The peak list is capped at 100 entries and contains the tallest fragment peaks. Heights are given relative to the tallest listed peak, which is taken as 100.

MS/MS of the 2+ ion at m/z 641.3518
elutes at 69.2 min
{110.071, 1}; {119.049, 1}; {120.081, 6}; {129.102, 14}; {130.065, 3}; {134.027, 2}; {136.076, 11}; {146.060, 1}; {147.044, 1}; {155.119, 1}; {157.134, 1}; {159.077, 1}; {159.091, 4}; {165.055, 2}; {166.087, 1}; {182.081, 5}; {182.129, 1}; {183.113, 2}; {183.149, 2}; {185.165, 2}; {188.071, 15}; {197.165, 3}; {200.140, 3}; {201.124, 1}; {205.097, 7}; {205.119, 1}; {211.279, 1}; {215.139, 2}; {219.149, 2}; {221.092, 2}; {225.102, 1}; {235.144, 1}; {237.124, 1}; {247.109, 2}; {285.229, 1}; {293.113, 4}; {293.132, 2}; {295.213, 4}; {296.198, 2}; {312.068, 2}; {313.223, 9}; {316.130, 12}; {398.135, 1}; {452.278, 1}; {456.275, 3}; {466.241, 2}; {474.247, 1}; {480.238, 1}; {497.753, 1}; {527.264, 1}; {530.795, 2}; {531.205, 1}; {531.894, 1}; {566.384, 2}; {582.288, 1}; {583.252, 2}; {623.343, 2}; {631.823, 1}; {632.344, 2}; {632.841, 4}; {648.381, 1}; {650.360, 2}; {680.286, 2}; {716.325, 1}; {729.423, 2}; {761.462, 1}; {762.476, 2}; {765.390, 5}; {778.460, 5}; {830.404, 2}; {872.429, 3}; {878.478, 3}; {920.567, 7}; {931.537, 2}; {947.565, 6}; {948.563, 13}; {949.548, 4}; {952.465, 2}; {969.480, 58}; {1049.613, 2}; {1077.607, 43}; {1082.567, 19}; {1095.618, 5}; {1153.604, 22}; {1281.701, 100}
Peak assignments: imm. W = 159.09 | b2-H2O+ = 182.13 | b2-NH3+ = 183.11 | b2+ = 200.14 | y1+ = 205.10 | a3+ = 285.23 | b3-H2O+ = 295.21 | b3-NH3+ = 296.20 | b3+ = 313.22 | y2-H2O+ = 316.13 | int. PRPD = 466.24 | b10-NH3++ = 530.80 | b5+ = 566.38 | p-H2O++ = 632.34 | p-NH3++ = 632.84 | y6+ = 716.33 | b7+ = 778.46 | y7+ = 872.43 | a9+ = 920.57 | b9-NH3+ = 931.54 | b9+ = 948.56 | y8+ = 969.48 | a10+ = 1049.61 | b10+ = 1077.61 | y9+ = 1082.57 | y10+ = 1153.60 | p+ = 1281.70
Proposed sequence: KAIPRPDGIEW, probability 99%
Monoisotopic mass: 1280.6877 Da
Precursor error: +1.0 ppm
Matched intensity: 69%
Bonds covered: 8 of 10
Precursor neutral mass: 1280.689 Da

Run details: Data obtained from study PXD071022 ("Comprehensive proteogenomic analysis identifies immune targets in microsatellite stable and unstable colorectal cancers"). The sample originates from Homo sapiens. Sample conditions: material: primary tumor tissue (colon); clinical group: colorectal adenocarcinoma; extract: HLA class I peptides (W6/32 immunoprecipitation). Protease treatment was omitted before the peptides were measured. Mass spectrometer used: Orbitrap Ascend.